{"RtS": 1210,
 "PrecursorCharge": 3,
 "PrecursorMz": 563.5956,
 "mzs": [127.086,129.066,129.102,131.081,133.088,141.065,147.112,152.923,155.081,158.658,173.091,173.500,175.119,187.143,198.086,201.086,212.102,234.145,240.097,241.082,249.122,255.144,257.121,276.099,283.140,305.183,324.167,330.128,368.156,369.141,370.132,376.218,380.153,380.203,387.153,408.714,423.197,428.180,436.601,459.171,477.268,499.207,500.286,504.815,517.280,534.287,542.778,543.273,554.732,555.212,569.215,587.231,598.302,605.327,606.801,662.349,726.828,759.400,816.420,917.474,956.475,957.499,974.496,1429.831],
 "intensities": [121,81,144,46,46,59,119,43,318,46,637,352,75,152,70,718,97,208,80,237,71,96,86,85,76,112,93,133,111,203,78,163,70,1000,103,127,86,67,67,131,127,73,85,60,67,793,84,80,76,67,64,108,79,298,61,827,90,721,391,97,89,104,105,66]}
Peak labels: 147.112 (y1), 234.145 (y2), 305.183 (y3), 376.218 (y4), 477.268 (y5), 534.287 (y6), 605.327 (y7), 662.349 (y8), 759.400 (y9), 380.203 (y9^2), 816.420 (y10), 408.714 (y10^2), 917.474 (y11), 974.496 (y12), 201.086 (b2), 330.128 (b3), 459.171 (b4), 587.231 (b5), 129.102 (y1-H2O), 956.475 (y12-H2O), 542.778 (y13-H2O^2), 543.273 (y13-NH3^2), 606.801 (y14-H2O^2), 569.215 (b5-H2O), 173.091 (a2), 127.086 (int. GP-CO), 129.066 (int. GA), 155.081 (int. GP), 212.102 (int. GPG), 283.140 (int. GPGA), 369.141 (int. EEQ-H2O), 387.153 (int. EEQ)
Proposed sequence: AEEEQQGTGPGAGTAASK - very high, 99%
Modified residues: none
Elemental formula: C67H109N21O30
Calculated monoisotopic mass: 1687.7649 Da
Precursor mass error: +0.0 ppm
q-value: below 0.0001
Protein match: Rho GTPase-activating protein 45 (Arhgap45, Q3TBD2)
Measured neutral mass: 1687.765 Da

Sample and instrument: Species of origin: Mus musculus. The digesting enzyme was trypsin. The peptide ions were fragmented by HCD; the mass spectrometer was Orbitrap Fusion Lumos.